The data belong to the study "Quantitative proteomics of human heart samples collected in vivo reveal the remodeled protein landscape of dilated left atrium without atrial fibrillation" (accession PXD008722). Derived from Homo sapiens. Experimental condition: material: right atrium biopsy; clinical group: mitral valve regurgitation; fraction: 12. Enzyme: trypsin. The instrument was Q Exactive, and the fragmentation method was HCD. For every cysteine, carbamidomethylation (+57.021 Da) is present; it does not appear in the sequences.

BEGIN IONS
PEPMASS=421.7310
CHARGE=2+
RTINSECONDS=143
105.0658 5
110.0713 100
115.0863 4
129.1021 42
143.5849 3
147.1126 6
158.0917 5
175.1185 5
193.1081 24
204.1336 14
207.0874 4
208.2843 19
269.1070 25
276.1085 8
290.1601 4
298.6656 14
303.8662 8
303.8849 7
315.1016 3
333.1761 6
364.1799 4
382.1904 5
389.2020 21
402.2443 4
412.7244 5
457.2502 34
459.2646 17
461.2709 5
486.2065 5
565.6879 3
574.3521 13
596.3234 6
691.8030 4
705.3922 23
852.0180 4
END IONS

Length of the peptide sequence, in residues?
The peptide is 7 residues long.

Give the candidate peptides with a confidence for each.
HMLKEGK - 99%

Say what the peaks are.
110.07 immonium H
129.10 y1-H2O+
269.11 b2+
705.39 y6+
204.13 y2+
574.35 y5+
147.11 y1+
333.18 y3+
461.27 y4+
382.19 b3+
412.72 p-H2O++
364.18 b3-H2O+

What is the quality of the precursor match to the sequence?
Using the theoretical m/z of 421.7313, one obtains an error of -0.7 ppm.

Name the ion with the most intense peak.
m/z 110.0713 corresponds to immonium H, i.e. the immonium ion of histidine.